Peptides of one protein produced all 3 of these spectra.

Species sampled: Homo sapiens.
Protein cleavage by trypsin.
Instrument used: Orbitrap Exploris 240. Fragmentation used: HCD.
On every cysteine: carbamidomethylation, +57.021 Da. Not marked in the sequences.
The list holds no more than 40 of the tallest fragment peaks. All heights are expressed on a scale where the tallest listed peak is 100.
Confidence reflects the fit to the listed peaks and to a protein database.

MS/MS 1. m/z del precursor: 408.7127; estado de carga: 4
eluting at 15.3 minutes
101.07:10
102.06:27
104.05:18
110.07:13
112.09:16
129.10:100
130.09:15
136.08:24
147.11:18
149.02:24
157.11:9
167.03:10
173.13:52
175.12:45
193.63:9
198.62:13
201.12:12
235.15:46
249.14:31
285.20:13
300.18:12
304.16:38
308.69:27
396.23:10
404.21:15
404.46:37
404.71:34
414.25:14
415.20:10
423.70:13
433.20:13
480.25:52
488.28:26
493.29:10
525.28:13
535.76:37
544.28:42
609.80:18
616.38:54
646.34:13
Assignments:
mz,ion
175.12,y1 +R
304.16,y2 +E
433.20,y3 +E
423.70,y6^2 +RQE
480.25,y7^2 +L
544.28,y8^2 +Q
609.80,y9^2 +M
285.20,b2 +RK
414.25,b3 +E
157.11,y1-H2O
415.20,y3-H2O
535.76,y8-NH3^2
396.23,b3-H2O
198.62,b3-H2O^2
404.21,parent-H2O^4
404.46,parent-NH3^4
101.07,Imm-Q
102.06,Imm-E
104.05,Imm-M
112.09,Imm-R-NH3
404.71,parent-NH3^4+i
Likeliest peptide: RKEMQLRQEEER, very strong, 99%

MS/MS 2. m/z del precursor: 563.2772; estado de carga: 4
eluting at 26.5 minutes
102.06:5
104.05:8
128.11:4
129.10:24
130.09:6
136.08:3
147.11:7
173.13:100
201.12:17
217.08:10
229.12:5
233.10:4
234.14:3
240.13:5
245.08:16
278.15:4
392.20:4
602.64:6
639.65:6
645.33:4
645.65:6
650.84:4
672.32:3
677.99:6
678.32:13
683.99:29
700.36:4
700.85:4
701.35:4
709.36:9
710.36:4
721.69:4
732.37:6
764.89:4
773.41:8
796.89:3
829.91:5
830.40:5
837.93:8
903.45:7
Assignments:
mz,ion
147.11,y1 +K
278.15,y2 +M
392.20,y3 +N
645.33,y10^2
709.36,y11^2 +Q
773.41,y12^2 +K
837.93,y13^2 +E
903.45,y14^2 +M
602.64,y14^3
645.65,y15^3 +E
683.99,y16^3 +D
721.69,y17^3 +L
201.12,b2 +SL
129.10,y1-H2O
130.09,y1-NH3
700.36,y11-H2O^2
700.85,y11-NH3^2
173.13,a2
217.08,int DE-CO
229.12,int LD
245.08,int DE
102.06,Imm-E
104.05,Imm-M
Likeliest peptide: SLDEMEKQQREQVEKNMK, very strong, 99%

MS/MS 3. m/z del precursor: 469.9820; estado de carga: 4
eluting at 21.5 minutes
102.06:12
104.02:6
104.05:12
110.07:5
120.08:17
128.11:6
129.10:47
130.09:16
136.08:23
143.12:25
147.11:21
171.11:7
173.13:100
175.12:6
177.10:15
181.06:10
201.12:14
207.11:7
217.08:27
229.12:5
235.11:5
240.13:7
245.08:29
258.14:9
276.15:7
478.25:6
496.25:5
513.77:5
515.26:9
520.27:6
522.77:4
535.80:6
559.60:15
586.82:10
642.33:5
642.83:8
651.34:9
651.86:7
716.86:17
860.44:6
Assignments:
mz,ion
147.11,y1 +K
276.15,y2 +E
522.77,y8^2
586.82,y9^2 +K
651.34,y10^2 +E
716.86,y11^2 +M
478.25,y11^3
559.60,y13^3 +DE
201.12,b2 +SL
129.10,y1-H2O
130.09,y1-NH3
258.14,y2-H2O
513.77,y8-H2O^2
642.33,y10-H2O^2
642.83,y10-NH3^2
173.13,a2
217.08,int DE-CO
229.12,int LD
245.08,int DE
102.06,Imm-E
104.05,Imm-M
Likeliest peptide: SLDEMEKQQREQVEK, very strong, 99%

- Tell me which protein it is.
  Splicing factor, proline- and glutamine-rich (SFPQ, P23246).

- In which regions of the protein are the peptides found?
  SLDEMEKQQREQVEK (496-510), SLDEMEKQQREQVEKNMK (496-513), RKEMQLRQEEER (560-571).

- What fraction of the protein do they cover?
  30 of 707 residues (4%).